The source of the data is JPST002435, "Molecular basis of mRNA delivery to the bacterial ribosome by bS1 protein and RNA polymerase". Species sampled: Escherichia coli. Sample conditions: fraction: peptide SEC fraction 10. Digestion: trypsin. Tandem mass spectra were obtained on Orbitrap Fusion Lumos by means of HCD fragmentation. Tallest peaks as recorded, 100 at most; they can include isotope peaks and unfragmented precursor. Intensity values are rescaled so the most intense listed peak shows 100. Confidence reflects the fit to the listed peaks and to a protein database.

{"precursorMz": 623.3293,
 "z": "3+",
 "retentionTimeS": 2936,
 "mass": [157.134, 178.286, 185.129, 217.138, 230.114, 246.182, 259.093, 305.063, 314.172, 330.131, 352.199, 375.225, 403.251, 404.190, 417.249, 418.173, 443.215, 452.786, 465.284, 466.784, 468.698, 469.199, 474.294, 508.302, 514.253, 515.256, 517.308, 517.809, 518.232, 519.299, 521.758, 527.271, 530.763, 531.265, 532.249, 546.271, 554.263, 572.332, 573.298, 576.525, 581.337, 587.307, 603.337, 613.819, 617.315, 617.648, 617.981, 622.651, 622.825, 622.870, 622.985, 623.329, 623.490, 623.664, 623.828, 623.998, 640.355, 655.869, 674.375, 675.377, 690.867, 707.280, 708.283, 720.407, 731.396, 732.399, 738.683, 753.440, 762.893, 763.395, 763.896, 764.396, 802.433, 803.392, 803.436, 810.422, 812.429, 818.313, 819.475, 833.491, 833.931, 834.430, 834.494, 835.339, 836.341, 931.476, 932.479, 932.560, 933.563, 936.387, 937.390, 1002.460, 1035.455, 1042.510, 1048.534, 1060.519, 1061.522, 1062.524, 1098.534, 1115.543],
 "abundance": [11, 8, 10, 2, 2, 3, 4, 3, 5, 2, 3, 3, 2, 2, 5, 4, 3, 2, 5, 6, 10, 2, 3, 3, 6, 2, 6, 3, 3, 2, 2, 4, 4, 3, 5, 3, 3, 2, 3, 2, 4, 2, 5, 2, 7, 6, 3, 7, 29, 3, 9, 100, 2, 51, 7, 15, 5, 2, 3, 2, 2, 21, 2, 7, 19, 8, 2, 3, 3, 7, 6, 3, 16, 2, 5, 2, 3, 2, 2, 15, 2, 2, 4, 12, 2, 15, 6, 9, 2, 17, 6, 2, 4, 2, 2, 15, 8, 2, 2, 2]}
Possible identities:
#1 LMDKVEN[Deamidated]GNIILHTNR (confidence 85%)
Monoisotopic mass: 1866.9622 Da
Mass error: +2.1 ppm
Bonds covered: 7 of 15
Organism: Escherichia coli
Precursor neutral mass: 1866.966 Da
Residues the ladder does not order: L1-M2, D3-K4, V5-N7, G8-N9, H13-R16
Ion assignments: a2 217.138, y9^2 519.299, y4 527.271, prec^3 623.329, prec^3+i 623.664, prec^3+2i 623.998, y5 640.355, y12^2 690.867, y6 753.440, y14^2 812.429, b9 1002.460, b10 1115.543